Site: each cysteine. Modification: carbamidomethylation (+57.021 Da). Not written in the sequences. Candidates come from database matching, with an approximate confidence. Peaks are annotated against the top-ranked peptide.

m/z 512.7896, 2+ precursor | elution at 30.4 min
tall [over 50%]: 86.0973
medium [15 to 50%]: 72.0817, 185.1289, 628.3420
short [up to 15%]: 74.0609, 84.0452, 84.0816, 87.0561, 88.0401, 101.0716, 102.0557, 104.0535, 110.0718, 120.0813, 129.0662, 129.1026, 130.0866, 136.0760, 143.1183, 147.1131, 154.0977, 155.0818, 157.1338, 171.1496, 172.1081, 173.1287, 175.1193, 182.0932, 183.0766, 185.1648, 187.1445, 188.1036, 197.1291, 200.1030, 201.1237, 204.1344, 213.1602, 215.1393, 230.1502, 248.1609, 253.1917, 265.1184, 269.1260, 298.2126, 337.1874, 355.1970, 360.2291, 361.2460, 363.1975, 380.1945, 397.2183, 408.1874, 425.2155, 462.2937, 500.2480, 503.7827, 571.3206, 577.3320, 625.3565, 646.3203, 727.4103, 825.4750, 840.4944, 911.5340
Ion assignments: 86.0973 -> immonium L/I, 147.1131 -> y1, 84.0452 -> immonium Q-NH3, 84.0816 -> immonium K-NH3, 136.0760 -> immonium Y, 248.1609 -> y2, 129.1026 -> y1-H2O, 101.0716 -> a1, 625.3565 -> y5, 130.0866 -> y1-NH3, 74.0609 -> immonium T, 173.1287 -> internal SL-CO, 462.2937 -> y4, 503.7827 -> prec-H2O²⁺, 172.1081 -> a2, 187.1445 -> internal TL-CO, 825.4750 -> y7, 182.0932 -> b2-H2O, 215.1393 -> internal TL, 269.1260 -> b3-H2O, 361.2460 -> y3, 183.0766 -> b2-NH3, 646.3203 -> b6-H2O, 201.1237 -> internal SL, 265.1184 -> internal YT, 230.1502 -> y2-H2O, 200.1030 -> b2, 197.1291 -> internal TL-H2O
Candidate: QASLYTLTK (prob. 99%)
PTMs: none; Molecular formula: C46H77N11O15; Precursor neutral mass: 1023.565 Da; Order not shown by the fragments: Q1-A2, S3-L4
Probably co-isolated: IAIVGPNGVGK, charge 2, m/z 512.81; its peaks: 185.1289 -> b2, 204.1344 -> y2, 298.2126 -> b3, 571.3206 -> y6, 628.3420 -> y7, 727.4103 -> y8, 840.4944 -> y9, 911.5340 -> y10

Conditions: The protease used was trypsin. MS2 fragmentation method: HCD.